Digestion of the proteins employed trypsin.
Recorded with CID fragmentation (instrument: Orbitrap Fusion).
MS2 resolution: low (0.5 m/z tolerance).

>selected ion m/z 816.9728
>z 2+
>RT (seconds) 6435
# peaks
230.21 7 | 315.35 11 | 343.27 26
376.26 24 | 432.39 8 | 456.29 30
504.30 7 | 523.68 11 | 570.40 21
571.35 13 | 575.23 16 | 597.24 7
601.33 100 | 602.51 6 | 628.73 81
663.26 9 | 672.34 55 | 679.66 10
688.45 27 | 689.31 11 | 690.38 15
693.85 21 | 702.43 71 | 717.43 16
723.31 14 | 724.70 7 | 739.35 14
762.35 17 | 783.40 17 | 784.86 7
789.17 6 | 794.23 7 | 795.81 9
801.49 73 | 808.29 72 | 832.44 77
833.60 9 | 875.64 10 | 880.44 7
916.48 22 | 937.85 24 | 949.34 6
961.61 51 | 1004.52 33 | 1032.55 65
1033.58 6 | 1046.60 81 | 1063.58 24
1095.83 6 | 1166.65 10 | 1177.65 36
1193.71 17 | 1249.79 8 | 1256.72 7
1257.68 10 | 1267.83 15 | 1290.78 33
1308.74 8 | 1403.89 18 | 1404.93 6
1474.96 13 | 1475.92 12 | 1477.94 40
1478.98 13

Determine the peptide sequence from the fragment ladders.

The neutral mass calculated from the precursor m/z 816.9728 and charge 2+ is 1631.931 Da.

y ladder from the C-terminus, baseline water + proton = 19.018:
y1 376.26: +357.24 = K(+229.16)
y2 504.30: +128.04 = Q
y3 601.33: +97.03 = P
y4 672.34: +71.01 = A
y5 801.49: +129.15 = E
y6 916.48: +114.99 = D
y7 1063.58: +147.10 = F
y8 1177.65: +114.07 = N
y9 1290.78: +113.13 = L/I
Subtract the last y ion from the whole peptide (MH+): 342.16 = L/I with the terminal +229.16

b series, N-terminal residue first, counted from a proton (1.007):
b1 343.27: +342.26 = L/I with the terminal +229.16
b2 456.29: +113.02 = L/I
b3 570.40: +114.11 = N
b4 717.43: +147.03 = F
b5 832.44: +115.01 = D
b6 961.61: +129.17 = E
b7 1032.55: +70.94 = A
b9 1257.68: +225.13 = tentatively P + Q, order unknown
From the last b ion up to MH+ less water: 357.25 = K(+229.16)

(tmt)-LLNFDEAPQK(tmt) is the matched peptide, and its calculated mass is 1631.929 Da. The mass differences alone cannot distinguish L from I.

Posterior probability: 99%
Matched peaks: 601.33 [y3] | 832.44 [b5] | 801.49 [y5] | 808.29 [precursor-H2O^2+] | 1032.55 [b7] | 672.34 [y4] | 961.61 [b6] | 1177.65 [y8] | 1290.78 [y9] | 456.29 [b2] | 343.27 [b1] | 1063.58 [y7] | 376.26 [y1] | 916.48 [y6] | 570.40 [b3] | 783.40 [y5-H2O] | 717.43 [b4] | 315.35 [a1] | 1257.68 [b9] | 833.60 [b5 isotope] | 504.30 [y2] | 602.51 [y3 isotope] | 1033.58 [b7 isotope]